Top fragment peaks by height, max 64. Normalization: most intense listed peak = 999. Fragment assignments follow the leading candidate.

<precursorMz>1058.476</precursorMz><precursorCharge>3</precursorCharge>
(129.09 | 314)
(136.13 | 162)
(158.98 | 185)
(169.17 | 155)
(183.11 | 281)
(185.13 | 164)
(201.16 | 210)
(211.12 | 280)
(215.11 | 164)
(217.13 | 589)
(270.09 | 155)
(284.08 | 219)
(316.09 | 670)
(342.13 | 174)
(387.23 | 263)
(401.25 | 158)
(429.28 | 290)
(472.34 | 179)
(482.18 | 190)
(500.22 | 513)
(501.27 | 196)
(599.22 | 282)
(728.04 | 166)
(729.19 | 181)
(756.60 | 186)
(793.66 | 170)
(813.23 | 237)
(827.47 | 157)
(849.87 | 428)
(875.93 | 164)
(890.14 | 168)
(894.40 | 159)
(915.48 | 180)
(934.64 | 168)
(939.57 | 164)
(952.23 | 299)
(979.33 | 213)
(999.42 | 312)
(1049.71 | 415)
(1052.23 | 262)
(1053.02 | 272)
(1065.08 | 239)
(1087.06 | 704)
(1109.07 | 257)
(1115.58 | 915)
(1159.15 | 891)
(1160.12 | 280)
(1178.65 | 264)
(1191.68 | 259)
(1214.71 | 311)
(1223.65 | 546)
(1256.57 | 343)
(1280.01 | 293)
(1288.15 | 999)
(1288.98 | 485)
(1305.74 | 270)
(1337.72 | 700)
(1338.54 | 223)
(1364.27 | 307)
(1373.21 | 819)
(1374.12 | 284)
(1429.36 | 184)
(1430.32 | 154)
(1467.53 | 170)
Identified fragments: 284.08 y5^2, 849.87 y15^2, 1087.06 y19^2, 1115.58 y20^2 +G, 1159.15 y21^2 +S, 1223.65 y22^2 +E, 1288.15 y23^2 +E, 1337.72 y24^2 +V, 1373.21 y25^2 +A, 217.13 b2 +SE, 316.09 b3 +V, 429.28 b4 +I, 500.22 b5 +A, 599.22 b6 +V, 979.33 y9-17, 482.18 b5-18, 401.25 a4, 136.13 immonium Y, 501.27 b5 13C
Sequence: SEVIAVEESGPVYDSEDELEESRGTM[Oxidation]GSR
Match confidence: 90%
Modifications: oxidation on M26
Molecular formula: C129H205N35O56S
Backbone bonds with an ion: 11 of 28
From protein: Capping protein inhibiting regulator of actin like (Cracdl, E9Q3M9)
Residues: 61-89
Organism: Mus musculus
Observed mass: 3172.406 Da

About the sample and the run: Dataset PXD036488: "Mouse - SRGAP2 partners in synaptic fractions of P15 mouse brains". Species of origin: Mus musculus. Digestion was done with trypsin. Which instrument and fragmentation? Orbitrap Fusion and HCD. Fragment tolerance: 0.5 m/z.